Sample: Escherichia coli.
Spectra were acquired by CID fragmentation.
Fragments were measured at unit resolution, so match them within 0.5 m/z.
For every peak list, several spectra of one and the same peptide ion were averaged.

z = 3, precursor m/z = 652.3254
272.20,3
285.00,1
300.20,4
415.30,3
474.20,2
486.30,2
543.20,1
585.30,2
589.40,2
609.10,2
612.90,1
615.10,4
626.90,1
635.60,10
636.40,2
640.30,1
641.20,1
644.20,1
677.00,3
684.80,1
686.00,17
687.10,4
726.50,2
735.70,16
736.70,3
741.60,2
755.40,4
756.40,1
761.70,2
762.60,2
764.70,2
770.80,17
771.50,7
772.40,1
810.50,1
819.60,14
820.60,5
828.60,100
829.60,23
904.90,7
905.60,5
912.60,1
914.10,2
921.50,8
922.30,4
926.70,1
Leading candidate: LWDAVTGQHDKDDQAKK
Probability: 99%
Elemental formula: C84H131N25O29
Theoretical neutral mass: 1953.9545 Da
Cleavages seen: 8 of 16
Residues the ladder does not order: G7-D13, Q14-K16
Identified fragments:
a2	272.20
b2	300.20
b3	415.30
y11++	635.60
y12-H2O++	677.00
y12++	686.00
y13++	735.70
b13++	741.60
y14++	770.80
y15-H2O++	819.60
y15++	828.60
b16++	904.90
y16++	921.50